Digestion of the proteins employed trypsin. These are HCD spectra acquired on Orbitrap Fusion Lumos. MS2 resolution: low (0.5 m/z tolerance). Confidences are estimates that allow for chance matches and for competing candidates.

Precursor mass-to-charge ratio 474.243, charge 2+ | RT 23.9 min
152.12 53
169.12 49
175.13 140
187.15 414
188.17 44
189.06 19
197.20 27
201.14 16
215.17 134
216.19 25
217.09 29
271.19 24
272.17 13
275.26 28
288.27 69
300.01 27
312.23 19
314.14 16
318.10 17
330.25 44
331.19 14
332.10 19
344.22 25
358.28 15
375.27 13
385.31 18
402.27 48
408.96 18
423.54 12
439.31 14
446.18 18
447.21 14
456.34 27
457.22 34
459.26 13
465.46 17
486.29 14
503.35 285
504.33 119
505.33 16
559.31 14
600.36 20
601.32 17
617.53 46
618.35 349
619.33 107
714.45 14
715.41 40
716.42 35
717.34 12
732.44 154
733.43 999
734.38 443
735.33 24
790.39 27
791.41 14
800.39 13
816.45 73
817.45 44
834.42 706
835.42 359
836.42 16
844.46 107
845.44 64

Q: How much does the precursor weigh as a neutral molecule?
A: Evaluating 2 × (m/z − 1.00728) gives 946.471 Da.

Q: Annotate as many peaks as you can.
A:
* 733.43 = y6
* 834.42 = y7
* 734.38 = y6 M+1
* 187.15 = a2
* 835.42 = y7 M+1
* 618.35 = y5
* 503.35 = y4
* 175.13 = y1
* 215.17 = b2
* 504.33 = y4 M+1
* 619.33 = y5 M+1
* 816.45 = y7-H2O
* 288.27 = y2
* 402.27 = y3
* 330.25 = b3
* 715.41 = y6-H2O
* 197.20 = b2-H2O
* 271.19 = y2-NH3

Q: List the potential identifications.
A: LTDDTNIR
P(correct): 99%
Alternatives: nothing close